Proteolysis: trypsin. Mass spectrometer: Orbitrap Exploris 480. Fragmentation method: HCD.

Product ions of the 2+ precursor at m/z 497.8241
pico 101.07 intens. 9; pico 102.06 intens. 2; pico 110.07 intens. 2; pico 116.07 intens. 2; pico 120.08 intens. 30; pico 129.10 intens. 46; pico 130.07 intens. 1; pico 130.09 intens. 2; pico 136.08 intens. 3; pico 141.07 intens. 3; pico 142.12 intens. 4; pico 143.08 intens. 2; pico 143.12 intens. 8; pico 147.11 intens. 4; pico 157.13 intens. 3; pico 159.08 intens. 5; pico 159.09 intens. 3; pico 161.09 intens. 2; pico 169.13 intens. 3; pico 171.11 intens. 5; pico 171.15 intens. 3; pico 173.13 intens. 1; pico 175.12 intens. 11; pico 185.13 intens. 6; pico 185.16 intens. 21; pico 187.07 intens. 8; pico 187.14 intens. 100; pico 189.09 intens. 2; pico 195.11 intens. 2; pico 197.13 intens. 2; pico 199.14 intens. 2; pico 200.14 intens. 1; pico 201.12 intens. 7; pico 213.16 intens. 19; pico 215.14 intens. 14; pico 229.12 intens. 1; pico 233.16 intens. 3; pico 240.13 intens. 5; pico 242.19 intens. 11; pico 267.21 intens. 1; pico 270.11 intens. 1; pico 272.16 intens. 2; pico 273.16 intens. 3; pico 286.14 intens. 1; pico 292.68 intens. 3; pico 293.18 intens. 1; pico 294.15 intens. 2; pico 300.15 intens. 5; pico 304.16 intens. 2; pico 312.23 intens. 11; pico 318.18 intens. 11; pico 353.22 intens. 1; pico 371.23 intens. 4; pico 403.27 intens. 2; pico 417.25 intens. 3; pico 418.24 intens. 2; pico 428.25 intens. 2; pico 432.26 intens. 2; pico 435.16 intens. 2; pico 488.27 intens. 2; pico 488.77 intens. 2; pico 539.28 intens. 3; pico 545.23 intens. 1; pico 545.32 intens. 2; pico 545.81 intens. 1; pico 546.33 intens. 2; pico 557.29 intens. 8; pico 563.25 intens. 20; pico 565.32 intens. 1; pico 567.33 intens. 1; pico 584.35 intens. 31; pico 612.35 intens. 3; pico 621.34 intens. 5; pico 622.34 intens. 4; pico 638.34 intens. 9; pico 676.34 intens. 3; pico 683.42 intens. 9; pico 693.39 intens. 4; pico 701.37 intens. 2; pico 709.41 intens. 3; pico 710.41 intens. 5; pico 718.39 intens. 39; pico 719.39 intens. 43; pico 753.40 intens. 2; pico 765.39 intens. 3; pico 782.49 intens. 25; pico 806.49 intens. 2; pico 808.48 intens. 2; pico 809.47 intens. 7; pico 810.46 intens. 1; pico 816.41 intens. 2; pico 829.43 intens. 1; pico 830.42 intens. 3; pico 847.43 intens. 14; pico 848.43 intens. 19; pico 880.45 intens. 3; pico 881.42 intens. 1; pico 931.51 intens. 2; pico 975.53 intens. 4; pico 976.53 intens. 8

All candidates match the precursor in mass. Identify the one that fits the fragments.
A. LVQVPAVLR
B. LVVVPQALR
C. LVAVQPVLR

Answer: B
Tally of matched b and y ions: 3 for A, 7 for B and 3 for C.

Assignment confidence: high, 95%
Fragment annotation:
* 101.07 = immonium Q
* 175.12 = y(1)
* 185.16 = a(2)
* 213.16 = b(2)
* 292.68 = y(5)^2
* 312.23 = b(3)
* 567.33 = y(5)-17
* 584.35 = y(5)
* 683.42 = y(6)
* 782.49 = y(7)
Likely also present: TLGELKEPGFLER, 3+, precursor 496.94. Ions: b(2) 215.14, b(3) 272.16, y(2) 304.16, y(3) 417.25, y(6) 718.39, y(7) 847.43